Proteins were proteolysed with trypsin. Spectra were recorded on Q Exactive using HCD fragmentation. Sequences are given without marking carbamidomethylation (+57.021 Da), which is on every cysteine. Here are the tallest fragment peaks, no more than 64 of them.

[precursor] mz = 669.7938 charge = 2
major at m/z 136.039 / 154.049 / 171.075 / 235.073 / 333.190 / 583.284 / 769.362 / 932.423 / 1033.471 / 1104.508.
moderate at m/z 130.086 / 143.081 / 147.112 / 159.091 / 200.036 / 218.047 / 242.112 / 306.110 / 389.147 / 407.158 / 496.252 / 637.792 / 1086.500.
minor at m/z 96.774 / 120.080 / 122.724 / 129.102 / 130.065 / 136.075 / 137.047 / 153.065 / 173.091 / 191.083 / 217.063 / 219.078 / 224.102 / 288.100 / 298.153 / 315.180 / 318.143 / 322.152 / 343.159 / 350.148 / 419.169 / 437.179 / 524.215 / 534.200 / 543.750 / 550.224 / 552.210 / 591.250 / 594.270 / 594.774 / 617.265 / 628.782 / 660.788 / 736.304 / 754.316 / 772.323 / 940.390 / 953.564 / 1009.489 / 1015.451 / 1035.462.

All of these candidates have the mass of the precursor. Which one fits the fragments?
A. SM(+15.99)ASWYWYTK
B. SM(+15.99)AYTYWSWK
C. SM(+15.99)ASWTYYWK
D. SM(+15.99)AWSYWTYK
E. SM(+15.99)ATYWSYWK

Final answer: E, SM(+15.99)ATYWSYWK. The counts of b and y ions that match are 5 for A, 7 for B, 7 for C, 5 for D and 11 for E.

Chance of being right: 99%
Peak assignments:
m/z 235.07: b2
m/z 1104.51: y8
m/z 171.08: b2-CH4SO
m/z 1033.47: y7
m/z 583.28: y4
m/z 932.42: y6
m/z 333.19: y2
m/z 769.36: y5
m/z 306.11: b3
m/z 159.09: Imm-W
m/z 637.79: p-CH4SO^2
m/z 147.11: y1
m/z 496.25: y3
m/z 242.11: b3-CH4SO
m/z 389.15: b4-H2O
m/z 130.09: y1-NH3
m/z 1086.50: y8-H2O
m/z 407.16: b4
m/z 136.08: Imm-Y
m/z 129.10: y1-H2O
m/z 552.21: b5-H2O
m/z 350.15: int(YW)
m/z 288.10: b3-H2O
m/z 419.17: int(YWS-H2O)
m/z 219.08: int(M(+15.99)A)
m/z 437.18: int(YWS)
m/z 543.75: y8-H2O^2
m/z 315.18: y2-H2O
m/z 660.79: p-H2O^2
m/z 173.09: int(AT)
m/z 617.27: y9-H2O^2
m/z 343.16: b4-CH4SO
m/z 191.08: int(M(+15.99)A-CO)
m/z 217.06: b2-H2O
m/z 322.15: int(YW-CO)